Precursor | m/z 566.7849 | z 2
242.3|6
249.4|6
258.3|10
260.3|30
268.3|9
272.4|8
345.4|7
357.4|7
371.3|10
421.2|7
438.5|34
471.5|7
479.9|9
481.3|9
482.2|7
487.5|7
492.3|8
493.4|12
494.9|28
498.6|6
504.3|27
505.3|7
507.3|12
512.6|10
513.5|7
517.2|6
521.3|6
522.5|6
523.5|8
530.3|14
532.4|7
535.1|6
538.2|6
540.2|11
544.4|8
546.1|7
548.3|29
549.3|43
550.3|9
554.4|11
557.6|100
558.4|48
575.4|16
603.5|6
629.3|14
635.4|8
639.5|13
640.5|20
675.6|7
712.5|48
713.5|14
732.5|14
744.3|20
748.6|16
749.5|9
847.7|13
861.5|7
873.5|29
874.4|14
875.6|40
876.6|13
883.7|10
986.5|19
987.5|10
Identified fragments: {"y2": 260.3, "y4": 504.3, "y5": 575.4, "y6": 712.5, "y7": 875.6, "y7^2+": 438.5, "y8^2+": 494.9, "y9^2+": 523.5, "b3": 258.3, "b4": 421.2, "b6": 629.3, "b7": 744.3, "b8": 873.5, "b9": 986.5, "y2-18": 242.3, "y3-18": 371.3, "b5-18": 540.2, "a5": 530.3, "precursor-18^2+": 557.6, "y4 M+1": 505.3, "y6 M+1": 713.5, "b8 M+1": 874.4, "y7 M+1": 876.6, "b9 M+1": 987.5}
Rank 1: SGIYHADELK
Est. probability: 99%
PTMs: none
Molecular formula: C50H77N13O17
Theoretical neutral mass: 1131.5560 Da
Matched intensity: 54%
Bond coverage: 9 of 9
Precursor neutral mass: 1131.555 Da
Stretches of unproven order: none

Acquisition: Species listed for the study: Bathymodiolus thermophilus and Bathymodiolus azoricus. The sample: material: gill tissue. Digestion protease: trypsin. The fragment scans are low resolution (about ±0.5 m/z).